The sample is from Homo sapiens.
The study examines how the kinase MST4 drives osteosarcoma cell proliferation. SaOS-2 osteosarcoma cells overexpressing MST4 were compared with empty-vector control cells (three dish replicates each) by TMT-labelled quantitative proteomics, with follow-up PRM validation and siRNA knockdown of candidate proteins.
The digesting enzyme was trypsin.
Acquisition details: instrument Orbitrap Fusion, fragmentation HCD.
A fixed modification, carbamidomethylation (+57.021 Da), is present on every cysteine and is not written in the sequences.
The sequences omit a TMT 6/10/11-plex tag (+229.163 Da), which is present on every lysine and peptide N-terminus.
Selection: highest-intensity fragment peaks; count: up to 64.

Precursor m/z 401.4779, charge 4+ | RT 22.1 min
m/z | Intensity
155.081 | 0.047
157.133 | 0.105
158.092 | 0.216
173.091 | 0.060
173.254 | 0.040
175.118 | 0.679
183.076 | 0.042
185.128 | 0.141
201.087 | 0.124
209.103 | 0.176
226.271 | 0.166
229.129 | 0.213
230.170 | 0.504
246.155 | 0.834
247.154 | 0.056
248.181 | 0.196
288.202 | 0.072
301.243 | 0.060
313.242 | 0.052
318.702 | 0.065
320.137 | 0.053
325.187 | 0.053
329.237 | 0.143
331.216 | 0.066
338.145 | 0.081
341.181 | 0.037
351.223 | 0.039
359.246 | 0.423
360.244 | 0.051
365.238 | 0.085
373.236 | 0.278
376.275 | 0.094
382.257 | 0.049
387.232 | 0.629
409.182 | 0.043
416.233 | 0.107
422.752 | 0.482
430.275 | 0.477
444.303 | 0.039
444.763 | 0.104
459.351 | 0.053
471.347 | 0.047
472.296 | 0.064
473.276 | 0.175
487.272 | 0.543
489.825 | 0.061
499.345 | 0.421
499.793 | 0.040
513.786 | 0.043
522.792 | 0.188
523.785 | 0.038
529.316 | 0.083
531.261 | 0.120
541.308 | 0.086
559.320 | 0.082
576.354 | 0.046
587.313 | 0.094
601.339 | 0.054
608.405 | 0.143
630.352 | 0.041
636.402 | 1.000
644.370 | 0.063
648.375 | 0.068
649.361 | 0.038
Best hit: VAVHHAEAEALAR
ID confidence: 0.99
Formula: C67[13C]4H116N21[15N]O20
Bond coverage: 11 of 12
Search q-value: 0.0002
Protein: Acyl-coenzyme A thioesterase MBLAC2 (MBLAC2, Q68D91)
Taxon: Homo sapiens
Peak labels: 636.402 = b4 | 246.155 = y2 | 175.118 = y1 | 387.232 = b5^2+ | 487.272 = b7^2+ | 230.170 = intact tag | 422.752 = b6^2+ | 430.275 = y4 | 359.246 = y3 | 499.345 = b3 | 158.092 = y1-NH3 | 229.129 = y2-NH3 | 522.792 = b8^2+ | 209.103 = internal-HA | 329.237 = b1 | 608.405 = a4 | 185.128 = internal-AL | 201.087 = internal-AE | 157.133 = internal-AL-CO | 587.313 = b9^2+ | 541.308 = y5-H2O | 559.320 = y5 | 338.145 = internal-HAE | 318.702 = b4^2+ | 301.243 = a1 | 173.091 = internal-AE-CO | 325.187 = b7^3+ | 320.137 = internal-HAE-H2O | 471.347 = a3 | 409.182 = internal-HAEA | 513.786 = b8-H2O^2+ | 183.076 = internal-AE-H2O | 630.352 = y6